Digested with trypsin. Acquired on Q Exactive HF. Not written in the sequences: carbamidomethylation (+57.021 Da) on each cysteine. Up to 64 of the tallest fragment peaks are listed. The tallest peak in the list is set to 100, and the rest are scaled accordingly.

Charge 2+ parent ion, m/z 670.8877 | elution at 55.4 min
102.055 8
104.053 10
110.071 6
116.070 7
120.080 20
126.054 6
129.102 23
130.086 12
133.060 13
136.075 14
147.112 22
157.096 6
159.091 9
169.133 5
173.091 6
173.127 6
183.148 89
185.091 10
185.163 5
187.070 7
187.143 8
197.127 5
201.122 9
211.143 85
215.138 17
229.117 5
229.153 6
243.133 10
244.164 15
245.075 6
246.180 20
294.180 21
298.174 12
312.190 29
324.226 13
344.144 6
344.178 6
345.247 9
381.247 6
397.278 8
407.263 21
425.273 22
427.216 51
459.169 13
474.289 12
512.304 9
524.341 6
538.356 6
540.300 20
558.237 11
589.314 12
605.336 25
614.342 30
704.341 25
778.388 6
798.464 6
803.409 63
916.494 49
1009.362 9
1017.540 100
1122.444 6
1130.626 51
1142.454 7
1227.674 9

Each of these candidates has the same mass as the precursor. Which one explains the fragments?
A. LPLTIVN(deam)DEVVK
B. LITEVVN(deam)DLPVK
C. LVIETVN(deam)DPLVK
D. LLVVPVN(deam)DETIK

A - LPLTIVN(deam)DEVVK. How many b and y ions does each candidate match? 16 for A, 4 for B, 4 for C and 3 for D.

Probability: 99%
Identified fragments:
102.055,imm E
129.102,y1-H2O
130.086,y1-NH3
147.112,y1
183.148,a2
187.143,internal LT-CO
197.127,internal LT-H2O
201.122,internal EV-CO
211.143,b2
215.138,internal LT
229.117,internal EV
229.153,y2-NH3
245.075,internal DE
246.180,y2
294.180,internal PLT-H2O
312.190,internal PLT
324.226,b3
344.144,internal DEV
345.247,y3
397.278,a4
407.263,b4-H2O
425.273,b4
459.169,internal VN(deam)DE
474.289,y4
524.341,internal PLTIV
538.356,b5
589.314,y5
605.336,y11-H2O++
614.342,y11++
704.341,y6
803.409,y7
916.494,y8
1017.540,y9
1130.626,y10
1227.674,y11